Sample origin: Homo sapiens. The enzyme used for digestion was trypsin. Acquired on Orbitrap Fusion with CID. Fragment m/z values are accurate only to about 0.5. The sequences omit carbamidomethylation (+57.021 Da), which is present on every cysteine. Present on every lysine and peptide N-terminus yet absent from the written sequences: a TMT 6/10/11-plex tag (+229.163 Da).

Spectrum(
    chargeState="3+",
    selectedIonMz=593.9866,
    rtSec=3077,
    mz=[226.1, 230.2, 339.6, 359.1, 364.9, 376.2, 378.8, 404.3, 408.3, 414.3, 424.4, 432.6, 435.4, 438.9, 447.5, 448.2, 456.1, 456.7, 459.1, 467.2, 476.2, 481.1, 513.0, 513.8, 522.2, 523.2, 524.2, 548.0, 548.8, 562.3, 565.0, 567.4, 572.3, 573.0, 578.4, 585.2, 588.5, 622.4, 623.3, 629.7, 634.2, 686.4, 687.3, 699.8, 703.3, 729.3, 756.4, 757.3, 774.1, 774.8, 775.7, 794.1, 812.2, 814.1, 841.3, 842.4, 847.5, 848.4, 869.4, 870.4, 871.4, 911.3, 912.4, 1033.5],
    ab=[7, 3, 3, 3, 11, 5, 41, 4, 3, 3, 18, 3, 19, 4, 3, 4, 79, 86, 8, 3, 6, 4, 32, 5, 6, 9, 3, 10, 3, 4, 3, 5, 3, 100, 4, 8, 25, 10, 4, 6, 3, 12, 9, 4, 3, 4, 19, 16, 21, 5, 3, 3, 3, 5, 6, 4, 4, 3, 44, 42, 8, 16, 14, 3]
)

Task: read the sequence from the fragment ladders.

Precursor m/z = 593.9866, charge = 3+, neutral mass = 1778.938 Da.

Beginning at water plus a proton (19.018), read the y ions from the C-terminus:
y1 376.2: +357.2 = K(+229.16)
y2 523.2: +147.0 = possibly F, or M(+15.99)
y3 686.4: +163.2 = Y
y5 911.3: +224.9 = a gap consistent with P + Q
What remains between the final y ion and the whole peptide (MH+)? 868.6 = a gap, left open

b-ion series, N-terminus onward, starting at 1.007 (a proton):
b1 359.1: +358.1 = E with the terminal +229.16
b2 522.2: +163.1 = Y
b4 756.4: +234.2 = a gap consistent with A + Y, or F + S, or H + P, or M(+15.99) + S
b5 869.4: +113.0 = L/I

These singly charged ions give only part of the sequence: EY<234.2>L<224.9>Y<147.0>K. Leu and Ile weigh the same, so both are written L.

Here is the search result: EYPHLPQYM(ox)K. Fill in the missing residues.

234.2 = PH (calculated 234.112)
224.9 = PQ (calculated 225.111)
147.0 = M(ox) (calculated 147.035)
Its calculated mass is 1778.943 Da, and the precursor gives 1778.938.

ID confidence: 0.99
Peak labels:
* 456.7 = y5++
* 869.4 = b5
* 378.8 = b4++
* 513.0 = y6++
* 756.4 = b4
* 435.4 = b5++
* 911.3 = y5
* 686.4 = y3
* 548.0 = b7++
* 523.2 = y2
* 522.2 = b2
* 376.2 = y1
* 359.1 = b1
* 524.2 = y2 13C